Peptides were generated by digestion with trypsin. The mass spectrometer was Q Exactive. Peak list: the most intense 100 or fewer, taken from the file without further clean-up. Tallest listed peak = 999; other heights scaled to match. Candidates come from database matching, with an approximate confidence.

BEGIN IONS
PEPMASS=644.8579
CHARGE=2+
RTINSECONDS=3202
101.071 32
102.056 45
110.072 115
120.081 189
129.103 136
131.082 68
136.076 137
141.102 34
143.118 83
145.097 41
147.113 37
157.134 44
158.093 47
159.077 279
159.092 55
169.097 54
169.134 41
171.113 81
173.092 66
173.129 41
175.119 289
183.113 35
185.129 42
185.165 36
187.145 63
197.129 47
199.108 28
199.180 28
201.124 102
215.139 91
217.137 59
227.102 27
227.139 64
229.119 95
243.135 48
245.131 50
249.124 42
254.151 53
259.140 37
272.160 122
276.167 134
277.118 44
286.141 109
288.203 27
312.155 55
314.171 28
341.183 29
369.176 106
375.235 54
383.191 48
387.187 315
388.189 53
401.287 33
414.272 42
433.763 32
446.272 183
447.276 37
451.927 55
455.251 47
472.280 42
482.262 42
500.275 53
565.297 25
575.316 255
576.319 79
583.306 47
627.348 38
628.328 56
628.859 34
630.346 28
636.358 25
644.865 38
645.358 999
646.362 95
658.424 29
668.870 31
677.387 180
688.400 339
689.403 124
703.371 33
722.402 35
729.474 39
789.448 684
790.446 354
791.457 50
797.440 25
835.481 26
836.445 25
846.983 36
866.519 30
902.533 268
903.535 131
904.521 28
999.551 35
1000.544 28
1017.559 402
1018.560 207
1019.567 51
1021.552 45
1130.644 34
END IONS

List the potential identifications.
TGLDLTIEAVTR (prob. 0.99)

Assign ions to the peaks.
175.119 y1, 276.167 y2, 375.235 y3, 446.272 y4, 575.316 y5, 688.400 y6, 789.448 y7, 902.533 y8, 1017.559 y9, 1130.644 y10, 159.077 b2, 272.160 b3, 387.187 b4, 500.275 b5, 158.093 y1-NH3, 259.140 y2-NH3, 999.551 y9-H2O, 254.151 b3-H2O, 369.176 b4-H2O, 482.262 b5-H2O, 583.306 b6-H2O, 131.082 a2, 472.280 a5, 143.118 int. GL-CO, 171.113 int. GL, 173.129 int. VT-CO, 183.113 int. VT-H2O, 187.145 int. LT-CO, 197.129 int. LT-H2O, 201.124 int. VT, 215.139 int. LT, 229.119 int. LD, 243.135 int. IE, 286.141 int. GLD, 314.171 int. IEA, 102.056 imm E, 388.189 b4 iso1, 447.276 y4 iso1, 576.319 y5 iso1, 689.403 y6 iso1, 790.446 y7 iso1, 903.535 y8 iso1, 1018.560 y9 iso1, 1019.567 y9 iso2

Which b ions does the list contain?
b2, b3, b4 and b5.

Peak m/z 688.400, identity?
The ion y6 accounts for m/z 688.400: the last 6 residues (IEAVTR), charge 1+.

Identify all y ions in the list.
y1, y2, y3, y4, y5, y6, y7, y8, y9 and y10.